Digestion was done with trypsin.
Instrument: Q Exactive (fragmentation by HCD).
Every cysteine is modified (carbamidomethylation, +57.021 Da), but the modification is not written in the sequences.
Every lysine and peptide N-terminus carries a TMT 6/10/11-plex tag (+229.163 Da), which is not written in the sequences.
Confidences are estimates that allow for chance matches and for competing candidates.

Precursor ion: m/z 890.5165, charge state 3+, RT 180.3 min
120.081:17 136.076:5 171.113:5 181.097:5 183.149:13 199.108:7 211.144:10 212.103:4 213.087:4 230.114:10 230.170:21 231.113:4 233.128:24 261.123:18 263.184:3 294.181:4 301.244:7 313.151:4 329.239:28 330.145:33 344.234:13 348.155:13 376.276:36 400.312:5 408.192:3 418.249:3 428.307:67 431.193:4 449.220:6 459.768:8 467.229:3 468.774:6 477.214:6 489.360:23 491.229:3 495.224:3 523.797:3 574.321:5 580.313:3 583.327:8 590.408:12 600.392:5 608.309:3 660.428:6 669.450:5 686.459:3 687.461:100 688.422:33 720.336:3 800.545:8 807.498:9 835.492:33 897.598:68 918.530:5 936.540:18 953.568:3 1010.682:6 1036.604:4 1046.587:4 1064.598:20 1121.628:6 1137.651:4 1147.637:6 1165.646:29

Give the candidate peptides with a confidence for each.
VVPYFTQTPYSFLPLPTIK
How sure: 99%

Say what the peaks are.
m/z 376.276: y1
m/z 489.360: y2
m/z 590.408: y3
m/z 687.461: y4
m/z 344.234: y4^2
m/z 800.545: y5
m/z 897.598: y6
m/z 1010.682: y7
m/z 1121.628: y17^2
m/z 329.239: b1
m/z 428.307: b2
m/z 688.422: b4
m/z 835.492: b5
m/z 936.540: b6
m/z 1064.598: b7
m/z 1165.646: b8
m/z 669.450: y4-18
m/z 918.530: b6-18
m/z 1046.587: b7-18
m/z 1147.637: b8-18
m/z 301.244: a1
m/z 400.312: a2
m/z 660.428: a4
m/z 807.498: a5
m/z 1036.604: a7
m/z 1137.651: a8
m/z 171.113: TP-28 internal
m/z 181.097: TP-18 internal
m/z 183.149: LP-28 internal
m/z 199.108: TP internal
m/z 211.144: LP internal
m/z 212.103: TQ-18 internal
m/z 230.114: TQ internal
m/z 233.128: PY-28 internal
m/z 261.123: PY internal
m/z 330.145: PYS-18 internal
m/z 348.155: PYS internal
m/z 408.192: PYF internal
m/z 495.224: PYSF internal
m/z 608.309: PYSFL internal
m/z 120.081: immonium F
m/z 136.076: immonium Y
m/z 230.170: whole tag

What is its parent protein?
Basement membrane-specific heparan sulfate proteoglycan core protein (HSPG2, P98160), residues 3662 to 3680.